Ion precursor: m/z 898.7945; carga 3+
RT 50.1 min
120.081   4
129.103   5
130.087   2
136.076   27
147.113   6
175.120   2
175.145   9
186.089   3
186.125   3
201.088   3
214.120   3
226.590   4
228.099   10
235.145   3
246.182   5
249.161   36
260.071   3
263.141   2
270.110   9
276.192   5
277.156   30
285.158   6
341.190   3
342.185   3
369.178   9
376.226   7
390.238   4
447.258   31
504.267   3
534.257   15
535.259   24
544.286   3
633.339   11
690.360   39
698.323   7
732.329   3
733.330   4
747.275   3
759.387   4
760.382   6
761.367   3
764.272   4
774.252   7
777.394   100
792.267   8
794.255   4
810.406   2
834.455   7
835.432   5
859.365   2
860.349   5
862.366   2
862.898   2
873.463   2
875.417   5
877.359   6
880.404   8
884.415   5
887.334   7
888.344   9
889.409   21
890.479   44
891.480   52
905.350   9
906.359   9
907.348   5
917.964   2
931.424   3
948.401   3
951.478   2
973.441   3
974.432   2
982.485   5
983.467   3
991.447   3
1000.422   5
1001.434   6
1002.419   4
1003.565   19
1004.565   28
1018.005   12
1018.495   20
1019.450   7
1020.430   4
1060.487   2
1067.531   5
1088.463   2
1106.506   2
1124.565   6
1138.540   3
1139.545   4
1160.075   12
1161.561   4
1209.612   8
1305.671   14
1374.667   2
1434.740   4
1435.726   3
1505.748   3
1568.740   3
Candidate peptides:
  IYVANVAETDLAEPEKNAYVEEVK: confident, 99%
Elemental formula: C120H188N28O42
Matched intensity: 26%
Cleavages seen: 13 of 23
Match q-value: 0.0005
Peptide ends: one end was not made by the enzyme
Fragment annotation: 129.103 -> y_1-18, 130.087 -> y_1-17, 136.076 -> imm(Y), 147.113 -> y_1, 246.182 -> y_2, 249.161 -> a_2, 277.156 -> b_2, 285.158 -> internal-VAN, 376.226 -> b_3, 447.258 -> b_4, 504.267 -> y_4, 544.286 -> b_5-17, 917.964 -> y_16^2, 951.478 -> y_8, 982.485 -> y_17^2, 1018.005 -> y_18^2, 1067.531 -> y_19^2, 1124.565 -> y_20^2, 1160.075 -> y_21^2, 1209.612 -> y_22^2, 1305.671 -> y_11, 1505.748 -> y_13

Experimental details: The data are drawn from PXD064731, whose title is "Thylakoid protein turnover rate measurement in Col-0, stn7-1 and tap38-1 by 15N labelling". The sample was taken from Arabidopsis thaliana. Recorded for this sample: strain: Col-0; genotype: wild type; treatment: 15N metabolic labelling. The protease used was trypsin. Mass spectrometer Orbitrap Exploris 240, fragmentation HCD.